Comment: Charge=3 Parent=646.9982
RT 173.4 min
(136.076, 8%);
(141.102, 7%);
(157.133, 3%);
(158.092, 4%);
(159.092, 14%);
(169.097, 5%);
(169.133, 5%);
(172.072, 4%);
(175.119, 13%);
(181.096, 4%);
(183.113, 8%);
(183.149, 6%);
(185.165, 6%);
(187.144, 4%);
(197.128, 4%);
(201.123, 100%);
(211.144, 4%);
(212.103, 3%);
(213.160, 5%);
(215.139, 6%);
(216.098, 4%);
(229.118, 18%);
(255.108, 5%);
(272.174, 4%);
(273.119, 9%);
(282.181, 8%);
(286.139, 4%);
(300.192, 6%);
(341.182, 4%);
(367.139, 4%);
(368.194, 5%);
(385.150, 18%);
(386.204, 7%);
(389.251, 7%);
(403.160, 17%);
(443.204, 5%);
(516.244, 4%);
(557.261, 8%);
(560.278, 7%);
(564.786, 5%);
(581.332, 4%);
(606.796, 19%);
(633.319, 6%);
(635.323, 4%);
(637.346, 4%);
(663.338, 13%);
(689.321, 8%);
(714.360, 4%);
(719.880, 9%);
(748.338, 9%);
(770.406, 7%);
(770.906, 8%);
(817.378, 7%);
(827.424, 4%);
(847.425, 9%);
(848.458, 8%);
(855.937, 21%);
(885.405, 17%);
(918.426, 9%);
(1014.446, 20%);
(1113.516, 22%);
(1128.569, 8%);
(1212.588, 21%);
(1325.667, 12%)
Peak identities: y1 +R (175.119), y3 +TI (389.251), y5 +ED (633.319), y7 +HD (885.405), y7(2+) (443.204), y8 +E (1014.446), y9 +V (1113.516), y9(2+) (557.261), y10 +V (1212.588), y10(2+) (606.796), y11 +I (1325.667), y11(2+) (663.338), y12(2+) +L (719.880), y13(2+) +T (770.406), y14(2+) +N (827.424), y15(2+) +G (855.937), b2 +DL (229.118), b3 +G (286.139), y1-17 (158.092), y15-17(2+) (847.425), a2 (201.123), int. GN (172.072), int. IV-28 (185.165), int. TL-28 (187.144), int. TL-18 (197.128), int. IV (213.160), int. TL (215.139), int. NT (216.098), int. GNT-18 (255.108), int. GNT (273.119), int. LGNT (386.204), y13(2+)+i (770.906)
Hits:
#1 DLGNTLIVVEHDEDTIR 0.50
#2 DLGNTLLVVEHDEDTIR 0.50

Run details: Sample conditions: organism: Synechococcus; treatment: cyanophage infection. For digestion, trypsin was used. Mass spectrometer: Q Exactive. Fragmentation method: HCD.